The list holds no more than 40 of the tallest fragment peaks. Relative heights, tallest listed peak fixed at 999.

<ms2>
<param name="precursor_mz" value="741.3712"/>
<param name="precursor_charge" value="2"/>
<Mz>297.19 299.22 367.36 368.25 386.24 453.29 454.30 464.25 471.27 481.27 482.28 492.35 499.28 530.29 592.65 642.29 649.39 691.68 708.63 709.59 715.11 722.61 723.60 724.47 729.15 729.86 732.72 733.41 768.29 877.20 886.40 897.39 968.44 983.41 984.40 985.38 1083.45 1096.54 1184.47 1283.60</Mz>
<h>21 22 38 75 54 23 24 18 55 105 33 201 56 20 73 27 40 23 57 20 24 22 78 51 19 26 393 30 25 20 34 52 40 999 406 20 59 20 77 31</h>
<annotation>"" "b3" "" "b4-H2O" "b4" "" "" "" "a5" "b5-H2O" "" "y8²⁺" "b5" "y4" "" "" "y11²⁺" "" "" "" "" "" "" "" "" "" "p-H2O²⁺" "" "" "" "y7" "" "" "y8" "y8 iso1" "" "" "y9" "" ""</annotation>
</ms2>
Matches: {"AINSLPPMQHMSR": "confident"}
Modified residues: none
Formula: C62H104N20O18S2
Precursor mass error: -0.0 ppm
Order not fixed by the main ion series: A1-I2, P7-Q9, H10-R13

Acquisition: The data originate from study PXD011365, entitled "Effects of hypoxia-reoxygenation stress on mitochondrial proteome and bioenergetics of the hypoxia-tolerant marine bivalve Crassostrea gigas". Sample origin: Magallana gigas. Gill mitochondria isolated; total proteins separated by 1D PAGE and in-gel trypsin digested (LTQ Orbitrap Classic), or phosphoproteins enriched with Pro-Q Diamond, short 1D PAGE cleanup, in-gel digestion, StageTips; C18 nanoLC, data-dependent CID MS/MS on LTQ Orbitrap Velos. Sample details: material: gill mitochondria; extract: phosphoprotein-enriched mitochondrial proteins. For digestion, trypsin was used. MS2 resolution: low (0.5 m/z tolerance).